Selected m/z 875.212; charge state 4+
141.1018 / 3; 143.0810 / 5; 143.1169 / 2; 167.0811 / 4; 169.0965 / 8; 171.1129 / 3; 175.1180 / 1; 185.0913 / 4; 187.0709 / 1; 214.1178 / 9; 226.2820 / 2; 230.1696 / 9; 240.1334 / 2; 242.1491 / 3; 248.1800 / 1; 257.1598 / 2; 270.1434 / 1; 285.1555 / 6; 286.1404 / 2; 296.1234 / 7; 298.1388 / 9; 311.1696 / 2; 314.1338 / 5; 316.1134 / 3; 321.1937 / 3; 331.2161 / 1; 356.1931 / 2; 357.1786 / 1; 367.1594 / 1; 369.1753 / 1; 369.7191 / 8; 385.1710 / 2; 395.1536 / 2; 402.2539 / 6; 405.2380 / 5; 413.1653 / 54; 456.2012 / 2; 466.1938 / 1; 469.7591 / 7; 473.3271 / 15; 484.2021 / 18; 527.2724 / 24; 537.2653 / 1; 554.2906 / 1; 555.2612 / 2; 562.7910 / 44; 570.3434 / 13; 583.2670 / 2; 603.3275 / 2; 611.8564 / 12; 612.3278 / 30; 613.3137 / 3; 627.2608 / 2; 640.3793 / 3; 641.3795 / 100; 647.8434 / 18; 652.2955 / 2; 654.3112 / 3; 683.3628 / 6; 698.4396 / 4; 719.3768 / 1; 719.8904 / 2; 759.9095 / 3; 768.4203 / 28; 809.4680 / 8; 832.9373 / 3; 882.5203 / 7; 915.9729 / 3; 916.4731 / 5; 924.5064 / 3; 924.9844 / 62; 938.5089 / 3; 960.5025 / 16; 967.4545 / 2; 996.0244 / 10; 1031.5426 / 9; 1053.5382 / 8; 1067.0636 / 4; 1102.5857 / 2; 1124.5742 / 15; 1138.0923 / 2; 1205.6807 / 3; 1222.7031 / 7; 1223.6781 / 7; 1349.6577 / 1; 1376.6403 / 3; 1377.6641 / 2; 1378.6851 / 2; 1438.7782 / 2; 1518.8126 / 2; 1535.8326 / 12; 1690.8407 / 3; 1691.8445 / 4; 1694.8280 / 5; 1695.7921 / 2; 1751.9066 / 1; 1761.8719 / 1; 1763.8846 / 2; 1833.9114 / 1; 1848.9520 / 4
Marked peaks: 141.1018 -> int. AP-CO | 143.0810 -> int. AA | 143.1169 -> int. AV-CO | 167.0811 -> int. PS-H2O | 169.0965 -> int. AP | 171.1129 -> int. AV | 185.0913 -> int. PS | 187.0709 -> int. DA | 214.1178 -> int. AAA | 230.1696 -> tag ion | 240.1334 -> int. APA | 242.1491 -> int. AVA | 285.1555 -> int. AAAA | 286.1404 -> int. DAV | 296.1234 -> int. PSE-H2O | 298.1388 -> int. PAE | 311.1696 -> int. APAA | 314.1338 -> int. PSE | 316.1134 -> int. AED | 331.2161 -> b1 | 357.1786 -> int. DAVA | 369.1753 -> int. APAE | 385.1710 -> int. APSE | 402.2539 -> b2 | 413.1653 -> int. PAED | 473.3271 -> y2 | 484.2021 -> int. PAEDA | 537.2653 -> int. PAAPAE | 570.3434 -> b4 | 583.2670 -> int. PAEDAV | 611.8564 -> y9^2 | 627.2608 -> int. PSEPSE | 641.3795 -> b5 | 698.4396 -> y4 | 719.8904 -> y11^2 | 759.9095 -> y12-NH3^2 | 768.4203 -> y12^2 | 809.4680 -> b7 | 832.9373 -> y13^2 | 882.5203 -> y6 | 915.9729 -> y15-H2O^2 | 916.4731 -> y15-NH3^2 | 924.9844 -> y15^2 | 938.5089 -> b8 | 960.5025 -> y16^2 | 996.0244 -> y17^2 | 1031.5426 -> y18^2 | 1053.5382 -> b9 | 1067.0636 -> y19^2 | 1102.5857 -> y20^2 | 1124.5742 -> b10 | 1138.0923 -> y21^2 | 1205.6807 -> y9-NH3 | 1222.7031 -> y9 | 1438.7782 -> y11 | 1518.8126 -> y12-NH3 | 1535.8326 -> y12 | 1751.9066 -> y14 | 1848.9520 -> y15
Best candidate: [+229.1629]-TAPAAPAEDAVAAAAAAPSEPSEPSRPSPQPK[+229.1629]
Match probability: 0.99
Mods: a TMT 6/10/11-plex tag on the N-terminus and a TMT 6/10/11-plex tag on K32 | Calculated mass: 3496.8204 Da | Species: Homo sapiens | Precursor neutral mass: 3496.819 Da

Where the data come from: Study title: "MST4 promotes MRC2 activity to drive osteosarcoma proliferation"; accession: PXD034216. Taxonomy: Homo sapiens. The sample: strain: SaOS-2; material: osteosarcoma cells; tmt mix: MST4 overexpression and empty vector control, three replicates each. The digesting enzyme was trypsin. Instrument: Orbitrap Fusion; fragmentation: HCD.